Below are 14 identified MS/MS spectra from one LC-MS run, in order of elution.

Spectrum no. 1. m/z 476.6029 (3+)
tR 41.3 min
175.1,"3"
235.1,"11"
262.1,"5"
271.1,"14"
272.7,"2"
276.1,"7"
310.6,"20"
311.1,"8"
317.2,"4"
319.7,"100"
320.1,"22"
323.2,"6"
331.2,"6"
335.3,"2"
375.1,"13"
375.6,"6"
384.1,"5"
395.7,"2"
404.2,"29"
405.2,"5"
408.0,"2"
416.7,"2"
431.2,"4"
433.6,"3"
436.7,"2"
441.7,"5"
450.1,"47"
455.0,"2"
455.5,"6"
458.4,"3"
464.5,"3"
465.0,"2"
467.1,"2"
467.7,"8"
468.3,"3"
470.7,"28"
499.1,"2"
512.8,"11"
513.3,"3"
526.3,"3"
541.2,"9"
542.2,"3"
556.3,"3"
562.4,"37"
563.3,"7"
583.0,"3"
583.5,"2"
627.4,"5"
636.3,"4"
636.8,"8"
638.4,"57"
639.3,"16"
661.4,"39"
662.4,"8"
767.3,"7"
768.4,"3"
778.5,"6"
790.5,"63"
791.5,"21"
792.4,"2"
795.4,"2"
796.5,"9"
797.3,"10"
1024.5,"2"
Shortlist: {"[TMTpro]-VSAVEPHSAAR": "99%"}
Labelled peaks:
  175.1 y1+ +R
  317.2 y3+ +AA
  541.2 y5+ +HS
  271.1 y5++
  638.4 y6+ +P
  319.7 y6++
  767.3 y7+ +E
  433.6 y8++ +V
  1024.5 y10+ +SA
  562.4 b3+ +[TMTpro]-VSA
  661.4 b4+ +V
  790.5 b5+ +E
  395.7 b5++
  556.3 b8++ +PHS
  627.4 b10++ +AA
  310.6 y6-H2O++
  375.1 y7-H2O++
  404.2 y4+ or b1+
  512.8 y10++ or b7++
  470.7 precursor-H2O+++
  542.2 y5+ M+1
  563.3 b3+ M+1
  639.3 y6+ M+1
  662.4 b4+ M+1
  768.4 y7+ M+1
  791.5 b5+ M+1

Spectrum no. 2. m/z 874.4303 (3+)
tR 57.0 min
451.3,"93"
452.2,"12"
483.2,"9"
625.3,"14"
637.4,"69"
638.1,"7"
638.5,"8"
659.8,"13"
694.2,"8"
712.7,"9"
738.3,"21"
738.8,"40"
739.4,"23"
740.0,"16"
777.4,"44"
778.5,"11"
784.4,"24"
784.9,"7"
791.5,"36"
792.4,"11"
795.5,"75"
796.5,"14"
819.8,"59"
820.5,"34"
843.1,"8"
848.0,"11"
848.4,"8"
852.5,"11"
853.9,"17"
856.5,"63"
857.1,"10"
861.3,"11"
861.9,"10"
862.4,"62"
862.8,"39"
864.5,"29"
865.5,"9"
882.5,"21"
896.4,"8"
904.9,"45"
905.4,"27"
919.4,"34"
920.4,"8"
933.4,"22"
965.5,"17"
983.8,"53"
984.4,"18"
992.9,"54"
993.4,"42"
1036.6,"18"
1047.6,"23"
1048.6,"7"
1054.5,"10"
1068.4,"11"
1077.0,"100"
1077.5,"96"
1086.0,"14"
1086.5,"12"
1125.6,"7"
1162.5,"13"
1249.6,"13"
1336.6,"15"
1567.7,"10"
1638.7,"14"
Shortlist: {"[TMTpro]-DGTNVQQDSSC[Carbamidomethyl]AATSGTWK[TMTpro]": "99%"}
Labelled peaks:
  451.3 y1+ +K[TMTpro]
  637.4 y2+ +W
  795.5 y4+ +GT
  882.5 y5+ +S
  1054.5 y7+ +AT
  1125.6 y8+ +A
  791.5 b5+
  919.4 b6+ +Q
  1047.6 b7+ +Q
  1162.5 b8+ +D
  1249.6 b9+ +S
  625.3 b9++
  1336.6 b10+ +S
  1567.7 b12+ +C[Carbamidomethyl]A
  784.4 b12++
  1638.7 b13+ +A
  819.8 b13++
  992.9 b17++
  1086.0 b18++ +W
  864.5 y5-H2O+
  1036.6 y7-H2O+
  843.1 y13-H2O++
  659.8 b10-H2O++
  861.3 b14-H2O++
  904.9 b15-H2O++
  933.4 b16-H2O++
  1077.0 b18-H2O++
  965.5 y15++ or y6-H2O+
  452.2 y1+ M+1
  792.4 b5+ M+1
  796.5 y4+ M+1
  920.4 b6+ M+1
  1048.6 b7+ M+1

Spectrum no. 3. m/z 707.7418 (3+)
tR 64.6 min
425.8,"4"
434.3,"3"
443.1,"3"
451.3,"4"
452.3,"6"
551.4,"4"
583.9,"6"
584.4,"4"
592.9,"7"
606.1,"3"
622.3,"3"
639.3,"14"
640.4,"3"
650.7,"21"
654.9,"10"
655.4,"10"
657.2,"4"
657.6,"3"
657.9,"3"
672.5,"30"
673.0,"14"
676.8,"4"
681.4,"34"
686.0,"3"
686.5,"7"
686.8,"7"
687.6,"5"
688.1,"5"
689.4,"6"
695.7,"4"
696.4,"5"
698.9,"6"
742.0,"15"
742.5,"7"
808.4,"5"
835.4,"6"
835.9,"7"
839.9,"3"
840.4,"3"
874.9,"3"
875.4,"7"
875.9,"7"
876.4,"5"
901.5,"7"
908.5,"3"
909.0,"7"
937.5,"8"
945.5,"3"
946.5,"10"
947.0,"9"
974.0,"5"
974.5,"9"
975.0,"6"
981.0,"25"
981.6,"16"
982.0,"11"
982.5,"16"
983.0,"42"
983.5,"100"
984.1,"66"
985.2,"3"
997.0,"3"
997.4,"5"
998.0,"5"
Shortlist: {"[TMTpro]-FVAGEEIK[TMTpro]PVHMR": "90%"}
Labelled peaks:
  639.3 y5+
  452.3 b1+ +[TMTpro]-F
  551.4 b2+ +V
  808.4 b5+ +AGE
  937.5 b6+ +E
  974.5 b12++
  640.4 y5+ M+1

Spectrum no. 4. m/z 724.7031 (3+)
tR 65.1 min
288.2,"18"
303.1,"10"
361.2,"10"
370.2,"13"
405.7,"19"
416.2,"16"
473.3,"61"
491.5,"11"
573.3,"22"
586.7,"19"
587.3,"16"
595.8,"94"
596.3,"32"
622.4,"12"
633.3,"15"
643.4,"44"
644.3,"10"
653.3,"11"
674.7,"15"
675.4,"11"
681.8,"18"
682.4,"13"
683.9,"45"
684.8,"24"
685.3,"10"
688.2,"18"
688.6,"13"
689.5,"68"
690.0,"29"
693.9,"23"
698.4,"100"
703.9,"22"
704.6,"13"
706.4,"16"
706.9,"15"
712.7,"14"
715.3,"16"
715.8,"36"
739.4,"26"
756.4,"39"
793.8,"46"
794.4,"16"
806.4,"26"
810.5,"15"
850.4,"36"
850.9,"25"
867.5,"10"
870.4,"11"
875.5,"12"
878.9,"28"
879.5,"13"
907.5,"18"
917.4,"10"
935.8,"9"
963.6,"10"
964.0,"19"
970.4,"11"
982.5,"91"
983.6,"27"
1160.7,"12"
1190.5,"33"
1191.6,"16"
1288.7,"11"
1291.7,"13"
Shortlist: {"[TMTpro]-TM[Oxidation]SVAGDPDATYGLGLQR": "99%"}
Labelled peaks:
  303.1 y2+ +QR
  416.2 y3+ +L
  473.3 y4+ +G
  643.4 y6+ +GL
  806.4 y7+ +Y
  907.5 y8+ +T
  1190.5 y11+ +PDA
  595.8 y11++
  653.3 y12++ +D
  681.8 y13++ +G
  739.4 b4+
  867.5 b6+ +AG
  982.5 b7+ +D
  633.3 b10++ +PDA
  683.9 b11++ +T
  793.8 b13++ +YG
  850.4 b14++ +L
  878.9 b15++ +G
  935.8 b16++ +L
  1288.7 y12-NH3+
  622.4 b3-H2O+
  756.4 b12-H2O++
  810.5 b5+ or y16++
  644.3 y6+ M+1
  983.6 b7+ M+1
  1191.6 y11+ M+1

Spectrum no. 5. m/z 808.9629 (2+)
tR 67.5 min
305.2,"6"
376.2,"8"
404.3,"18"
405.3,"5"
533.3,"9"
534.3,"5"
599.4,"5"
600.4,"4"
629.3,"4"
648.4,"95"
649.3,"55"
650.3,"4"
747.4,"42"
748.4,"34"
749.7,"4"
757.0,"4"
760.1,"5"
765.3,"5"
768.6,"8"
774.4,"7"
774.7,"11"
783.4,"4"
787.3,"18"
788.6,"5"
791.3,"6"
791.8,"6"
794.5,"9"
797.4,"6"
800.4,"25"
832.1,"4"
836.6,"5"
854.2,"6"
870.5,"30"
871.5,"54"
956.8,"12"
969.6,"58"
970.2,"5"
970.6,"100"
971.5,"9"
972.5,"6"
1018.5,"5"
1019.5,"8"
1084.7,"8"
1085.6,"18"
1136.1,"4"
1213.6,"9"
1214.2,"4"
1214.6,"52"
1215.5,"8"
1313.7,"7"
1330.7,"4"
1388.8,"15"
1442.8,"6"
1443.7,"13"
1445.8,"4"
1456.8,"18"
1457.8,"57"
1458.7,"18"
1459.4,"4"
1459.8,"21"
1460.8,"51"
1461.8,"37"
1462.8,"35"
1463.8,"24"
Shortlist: {"[TMTpro]-VEDVPSSPTLIR": "99%"}
Labelled peaks:
  599.4 y5+
  870.5 y8+ +PSS
  969.6 y9+ +V
  1084.7 y10+ +D
  1213.6 y11+ +E
  404.3 b1+ +[TMTpro]-V
  533.3 b2+ +E
  648.4 b3+ +D
  747.4 b4+ +V
  1018.5 b7+ +PSS
  1442.8 b11+
  376.2 a1+
  405.3 b1+ M+1

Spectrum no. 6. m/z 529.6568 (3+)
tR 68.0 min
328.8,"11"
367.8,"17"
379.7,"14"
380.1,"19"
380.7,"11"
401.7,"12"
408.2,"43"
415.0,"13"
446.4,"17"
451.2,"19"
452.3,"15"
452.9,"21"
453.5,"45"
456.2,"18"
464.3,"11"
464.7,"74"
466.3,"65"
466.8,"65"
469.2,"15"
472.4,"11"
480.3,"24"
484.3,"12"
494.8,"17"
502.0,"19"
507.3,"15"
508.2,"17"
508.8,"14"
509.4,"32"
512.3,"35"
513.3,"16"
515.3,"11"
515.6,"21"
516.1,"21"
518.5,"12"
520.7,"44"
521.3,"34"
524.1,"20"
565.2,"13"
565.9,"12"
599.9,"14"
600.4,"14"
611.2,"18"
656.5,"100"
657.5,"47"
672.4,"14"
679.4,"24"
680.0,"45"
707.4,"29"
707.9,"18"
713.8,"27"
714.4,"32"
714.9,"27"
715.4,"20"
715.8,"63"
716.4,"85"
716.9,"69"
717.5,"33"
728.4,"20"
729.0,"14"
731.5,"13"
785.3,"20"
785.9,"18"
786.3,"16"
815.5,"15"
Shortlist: {"[TMTpro]-REVLEPLGLTR": "90%"}
Labelled peaks:
  446.4 y4+
  328.8 y6++ +PL
  466.3 b5++
  599.9 b8++ +PLG
  656.5 b9++ or y6+

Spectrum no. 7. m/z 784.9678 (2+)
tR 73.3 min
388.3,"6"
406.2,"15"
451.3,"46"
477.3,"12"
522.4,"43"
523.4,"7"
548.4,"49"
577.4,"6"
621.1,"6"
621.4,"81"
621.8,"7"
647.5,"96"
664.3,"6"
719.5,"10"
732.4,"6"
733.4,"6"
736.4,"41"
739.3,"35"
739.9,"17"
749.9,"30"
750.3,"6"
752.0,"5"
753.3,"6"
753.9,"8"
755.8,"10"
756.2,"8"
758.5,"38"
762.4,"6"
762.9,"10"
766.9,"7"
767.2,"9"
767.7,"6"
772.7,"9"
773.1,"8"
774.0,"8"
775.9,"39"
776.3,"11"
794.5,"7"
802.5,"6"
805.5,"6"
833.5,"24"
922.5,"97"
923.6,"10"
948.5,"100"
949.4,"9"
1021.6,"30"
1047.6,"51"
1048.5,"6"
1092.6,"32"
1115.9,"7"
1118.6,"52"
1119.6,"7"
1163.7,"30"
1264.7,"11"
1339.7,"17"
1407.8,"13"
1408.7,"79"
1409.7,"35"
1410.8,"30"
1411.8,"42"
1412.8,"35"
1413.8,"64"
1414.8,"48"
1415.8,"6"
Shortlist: {"[TMTpro]-TAAVWDVAK[TMTpro]": "99%"}
Labelled peaks:
  451.3 y1+ +K[TMTpro]
  522.4 y2+ +A
  621.4 y3+ +V
  736.4 y4+ +D
  922.5 y5+ +W
  1021.6 y6+ +V
  1092.6 y7+ +A
  1163.7 y8+ +A
  406.2 b1+ +[TMTpro]-T
  477.3 b2+ +A
  548.4 b3+ +A
  647.5 b4+ +V
  833.5 b5+ +W
  948.5 b6+ +D
  1047.6 b7+ +V
  1118.6 b8+ +A
  719.5 y4-NH3+
  805.5 a5+
  775.9 precursor-H2O++
  523.4 y2+ M+1
  923.6 y5+ M+1
  949.4 b6+ M+1
  1048.5 b7+ M+1
  1119.6 b8+ M+1

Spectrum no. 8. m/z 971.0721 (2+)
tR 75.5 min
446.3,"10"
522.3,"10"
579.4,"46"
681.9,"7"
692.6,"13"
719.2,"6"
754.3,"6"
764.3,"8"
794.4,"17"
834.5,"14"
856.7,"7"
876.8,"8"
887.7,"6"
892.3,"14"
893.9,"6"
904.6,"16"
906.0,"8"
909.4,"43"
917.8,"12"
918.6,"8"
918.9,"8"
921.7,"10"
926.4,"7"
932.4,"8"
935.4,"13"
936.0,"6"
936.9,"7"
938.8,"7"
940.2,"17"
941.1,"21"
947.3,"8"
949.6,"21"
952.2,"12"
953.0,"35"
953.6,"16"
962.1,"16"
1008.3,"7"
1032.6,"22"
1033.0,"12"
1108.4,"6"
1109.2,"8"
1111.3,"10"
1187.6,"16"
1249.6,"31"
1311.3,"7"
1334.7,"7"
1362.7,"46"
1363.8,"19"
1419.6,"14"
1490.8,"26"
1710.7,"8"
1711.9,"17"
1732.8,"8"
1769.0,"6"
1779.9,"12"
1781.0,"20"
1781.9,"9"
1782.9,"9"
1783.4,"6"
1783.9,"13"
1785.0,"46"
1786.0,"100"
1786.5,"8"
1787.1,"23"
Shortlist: {"[TMTpro]-AFRDDVVAAIGAK[TMTpro]": "99%"}
Labelled peaks:
  522.3 y2+ +AK[TMTpro]
  579.4 y3+ +G
  834.5 y6+ +AAI
  1032.6 y8+ +VV
  794.4 b4+
  909.4 b5+ +D
  1249.6 b9+
  1362.7 b10+ +I
  681.9 b10++
  1419.6 b11+ +G
  1490.8 b12+ +A
  892.3 b5-NH3+
  1334.7 a10+
  962.1 precursor-H2O++
  1363.8 b10+ M+1

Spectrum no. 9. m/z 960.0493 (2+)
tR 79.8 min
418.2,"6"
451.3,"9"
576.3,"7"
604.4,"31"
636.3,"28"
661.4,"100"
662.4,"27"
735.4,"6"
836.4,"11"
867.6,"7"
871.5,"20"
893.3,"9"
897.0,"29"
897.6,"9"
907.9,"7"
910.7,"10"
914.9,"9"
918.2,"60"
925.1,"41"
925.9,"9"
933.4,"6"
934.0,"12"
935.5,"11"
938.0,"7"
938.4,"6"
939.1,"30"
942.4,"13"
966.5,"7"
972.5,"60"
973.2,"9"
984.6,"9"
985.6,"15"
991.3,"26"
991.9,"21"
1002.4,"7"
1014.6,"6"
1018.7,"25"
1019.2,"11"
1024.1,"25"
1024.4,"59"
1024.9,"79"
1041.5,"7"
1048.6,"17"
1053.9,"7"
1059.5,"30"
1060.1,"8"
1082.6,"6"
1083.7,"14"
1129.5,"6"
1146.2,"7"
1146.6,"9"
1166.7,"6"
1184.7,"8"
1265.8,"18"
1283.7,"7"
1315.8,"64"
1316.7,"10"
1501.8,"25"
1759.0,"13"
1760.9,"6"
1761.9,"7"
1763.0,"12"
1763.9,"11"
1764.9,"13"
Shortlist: {"[TMTpro]-LGEPAVIVTVPGSGYR": "90%"}
Labelled peaks:
  636.3 y6+
  735.4 y7+ +V
  836.4 y8+ +T
  935.5 y9+ +V
  1048.6 y10+ +I
  1315.8 y13+ +PAV
  1501.8 y15+ +GE
  418.2 b1+ +[TMTpro]-L
  604.4 b3+ +GE
  871.5 b6+ +PAV
  984.6 b7+ +I
  1083.7 b8+ +V
  1184.7 b9+ +T
  1283.7 b10+ +V
  1129.5 y11-H2O+
  966.5 b7-H2O+
  1166.7 b9-H2O+
  1265.8 b10-H2O+
  576.3 a3+
  1316.7 y13+ M+1

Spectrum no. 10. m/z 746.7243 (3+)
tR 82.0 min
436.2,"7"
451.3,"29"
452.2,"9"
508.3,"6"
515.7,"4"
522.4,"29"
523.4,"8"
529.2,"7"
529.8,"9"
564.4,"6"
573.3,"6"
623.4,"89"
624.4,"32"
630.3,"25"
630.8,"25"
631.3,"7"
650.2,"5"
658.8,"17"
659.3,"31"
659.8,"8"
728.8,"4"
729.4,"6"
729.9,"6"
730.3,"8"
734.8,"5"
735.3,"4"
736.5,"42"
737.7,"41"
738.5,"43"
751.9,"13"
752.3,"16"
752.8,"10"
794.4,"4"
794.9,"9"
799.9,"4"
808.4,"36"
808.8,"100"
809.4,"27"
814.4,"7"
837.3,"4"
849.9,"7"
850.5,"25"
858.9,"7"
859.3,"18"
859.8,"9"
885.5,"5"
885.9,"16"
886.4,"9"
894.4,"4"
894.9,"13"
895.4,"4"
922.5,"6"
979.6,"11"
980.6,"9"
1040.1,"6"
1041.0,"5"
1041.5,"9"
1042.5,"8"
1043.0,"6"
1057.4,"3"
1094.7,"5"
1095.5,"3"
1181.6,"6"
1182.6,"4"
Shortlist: {"[TMTpro]-AWHDGWSDGWITAK[TMTpro]": "99%"}
Labelled peaks:
  451.3 y1+ +K[TMTpro]
  522.4 y2+ +A
  623.4 y3+ +T
  736.5 y4+ +I
  979.6 y6+ +GW
  1094.7 y7+ +D
  1181.6 y8+ +S
  814.4 b4+
  630.3 b8++
  659.3 b9++ +G
  752.3 b10++ +W
  808.8 b11++ +I
  859.3 b12++ +T
  894.4 b13++ +A
  885.5 b13-H2O++
  452.2 y1+ M+1
  523.4 y2+ M+1
  624.4 y3+ M+1
  1095.5 y7+ M+1
  1182.6 y8+ M+1

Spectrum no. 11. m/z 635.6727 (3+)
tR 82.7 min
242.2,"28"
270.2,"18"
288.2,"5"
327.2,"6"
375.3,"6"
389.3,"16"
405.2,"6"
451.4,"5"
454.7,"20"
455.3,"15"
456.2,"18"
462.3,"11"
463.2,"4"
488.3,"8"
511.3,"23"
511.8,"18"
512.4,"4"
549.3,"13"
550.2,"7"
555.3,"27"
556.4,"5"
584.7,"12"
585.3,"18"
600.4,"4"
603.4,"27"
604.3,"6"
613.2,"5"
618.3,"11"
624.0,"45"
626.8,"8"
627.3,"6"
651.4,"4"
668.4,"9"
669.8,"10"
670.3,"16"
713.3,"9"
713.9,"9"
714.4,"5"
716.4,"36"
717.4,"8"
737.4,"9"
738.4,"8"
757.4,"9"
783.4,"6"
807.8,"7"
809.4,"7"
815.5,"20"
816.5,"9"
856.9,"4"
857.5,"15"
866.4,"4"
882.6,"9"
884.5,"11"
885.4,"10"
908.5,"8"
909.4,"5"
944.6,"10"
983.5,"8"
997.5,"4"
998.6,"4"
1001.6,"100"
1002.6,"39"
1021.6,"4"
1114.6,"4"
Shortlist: {"[TMTpro]-GGGFDAVLFTSSSTVR": "90%"}
Labelled peaks:
  375.3 y3+ +TVR
  462.3 y4+ +S
  549.3 y5+ +S
  737.4 y7+ +TS
  884.5 y8+ +F
  997.5 y9+ +L
  809.4 b6+
  908.5 b7+ +V
  1021.6 b8+ +L
  511.3 b8++
  618.3 y6-H2O+
  713.3 b12-H2O++
  856.9 b15-H2O++
  584.7 b9++ or y11++
  463.2 y4+ M+1
  909.4 b7+ M+1

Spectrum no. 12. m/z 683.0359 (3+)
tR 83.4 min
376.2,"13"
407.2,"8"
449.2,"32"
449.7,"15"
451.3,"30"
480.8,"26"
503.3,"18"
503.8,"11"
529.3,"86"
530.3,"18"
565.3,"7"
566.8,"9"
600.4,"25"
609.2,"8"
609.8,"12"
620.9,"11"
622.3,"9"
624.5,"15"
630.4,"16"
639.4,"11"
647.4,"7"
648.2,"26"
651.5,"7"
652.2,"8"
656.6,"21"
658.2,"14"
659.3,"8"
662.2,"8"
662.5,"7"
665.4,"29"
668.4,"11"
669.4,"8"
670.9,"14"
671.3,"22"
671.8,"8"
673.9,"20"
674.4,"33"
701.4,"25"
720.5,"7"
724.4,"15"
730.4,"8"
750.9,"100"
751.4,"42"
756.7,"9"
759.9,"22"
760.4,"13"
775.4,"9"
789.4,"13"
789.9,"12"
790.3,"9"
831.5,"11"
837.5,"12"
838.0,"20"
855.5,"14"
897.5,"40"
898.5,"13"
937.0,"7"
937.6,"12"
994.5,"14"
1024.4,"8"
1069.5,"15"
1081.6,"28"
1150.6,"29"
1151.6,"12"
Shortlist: {"[TMTpro]-APLGSTFGDPVTAPAWR": "99%"}
Labelled peaks:
  529.3 y4+
  600.4 y5+ +A
  701.4 y6+ +T
  897.5 y8+ +PV
  449.2 y8++
  1069.5 y10+ +GD
  376.2 b1+ +[TMTpro]-A
  730.4 b5+
  831.5 b6+ +T
  1150.6 b9+ +FGD
  624.5 b10++ +P
  673.9 b11++ +V
  724.4 b12++ +T
  759.9 b13++ +A
  937.0 b16++ +PAW
  566.8 b9-H2O++
  750.9 b13-H2O++
  530.3 y4+ M+1
  898.5 y8+ M+1
  1151.6 b9+ M+1

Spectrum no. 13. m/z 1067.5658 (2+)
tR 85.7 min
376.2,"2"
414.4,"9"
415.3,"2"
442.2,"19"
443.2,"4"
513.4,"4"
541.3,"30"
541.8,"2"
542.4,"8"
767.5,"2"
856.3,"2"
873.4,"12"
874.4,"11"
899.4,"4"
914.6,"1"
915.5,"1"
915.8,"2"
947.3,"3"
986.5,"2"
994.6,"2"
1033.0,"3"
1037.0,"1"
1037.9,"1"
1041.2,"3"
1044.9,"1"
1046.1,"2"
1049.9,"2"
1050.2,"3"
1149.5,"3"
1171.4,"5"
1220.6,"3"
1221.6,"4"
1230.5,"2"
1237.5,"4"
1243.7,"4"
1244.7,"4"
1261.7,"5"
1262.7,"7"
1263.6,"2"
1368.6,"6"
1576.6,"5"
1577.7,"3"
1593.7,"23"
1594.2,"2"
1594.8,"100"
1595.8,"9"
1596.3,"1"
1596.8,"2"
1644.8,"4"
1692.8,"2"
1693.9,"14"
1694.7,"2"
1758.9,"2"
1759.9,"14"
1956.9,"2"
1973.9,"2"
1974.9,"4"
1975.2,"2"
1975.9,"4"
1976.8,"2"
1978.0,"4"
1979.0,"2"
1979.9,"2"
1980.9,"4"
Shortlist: {"[TMTpro]-HVPEFFSLPTAIDNSR": "90%"}
Labelled peaks:
  376.2 y3+ +NSR
  873.4 y8+
  986.5 y9+ +L
  1220.6 y11+ +FS
  1593.7 y14+ +PEF
  1692.8 y15+ +V
  442.2 b1+ +[TMTpro]-H
  541.3 b2+ +V
  1261.7 b8+
  1758.9 b13+
  1243.7 b8-H2O+
  414.4 a1+
  513.4 a2+
  443.2 b1+ M+1
  1244.7 b8-H2O+ M+1

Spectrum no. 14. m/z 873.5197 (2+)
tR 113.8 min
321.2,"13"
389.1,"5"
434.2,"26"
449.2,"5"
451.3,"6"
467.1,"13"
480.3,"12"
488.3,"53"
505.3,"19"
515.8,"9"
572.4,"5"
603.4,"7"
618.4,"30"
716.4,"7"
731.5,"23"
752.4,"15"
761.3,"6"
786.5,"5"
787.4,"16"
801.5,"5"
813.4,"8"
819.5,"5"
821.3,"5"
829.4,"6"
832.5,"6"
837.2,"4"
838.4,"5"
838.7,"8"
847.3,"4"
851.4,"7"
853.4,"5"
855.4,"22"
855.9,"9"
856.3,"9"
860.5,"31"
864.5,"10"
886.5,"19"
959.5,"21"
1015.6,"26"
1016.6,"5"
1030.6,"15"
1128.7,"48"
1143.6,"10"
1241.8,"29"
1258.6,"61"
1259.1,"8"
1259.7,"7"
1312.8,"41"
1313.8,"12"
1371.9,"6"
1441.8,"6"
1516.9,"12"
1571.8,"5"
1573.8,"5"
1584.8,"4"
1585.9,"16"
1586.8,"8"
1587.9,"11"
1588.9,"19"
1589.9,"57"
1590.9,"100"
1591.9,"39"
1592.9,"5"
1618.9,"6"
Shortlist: {"[TMTpro]-EAILEVAIDLVTR": "99%"}
Labelled peaks:
  488.3 y4+
  603.4 y5+ +D
  716.4 y6+ +I
  787.4 y7+ +A
  886.5 y8+ +V
  1015.6 y9+ +E
  1128.7 y10+ +L
  1241.8 y11+ +I
  1312.8 y12+ +A
  434.2 b1+ +[TMTpro]-E
  505.3 b2+ +A
  618.4 b3+ +I
  731.5 b4+ +L
  860.5 b5+ +E
  959.5 b6+ +V
  1030.6 b7+ +A
  1143.6 b8+ +I
  1258.6 b9+ +D
  1371.9 b10+ +L
  1571.8 b12+ +VT
  832.5 a5+
  864.5 precursor-H2O++
  1016.6 y9+ M+1
  1313.8 y12+ M+1

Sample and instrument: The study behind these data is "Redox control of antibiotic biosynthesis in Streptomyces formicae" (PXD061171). The sample analysed here came from Streptomyces formicae. The sample: material: whole-cell biomass; medium: SFM agar; time: 5 days growth. Protease used: trypsin. Spectra from Orbitrap Eclipse, fragmentation method CID. Fragment tolerance: 0.5 m/z.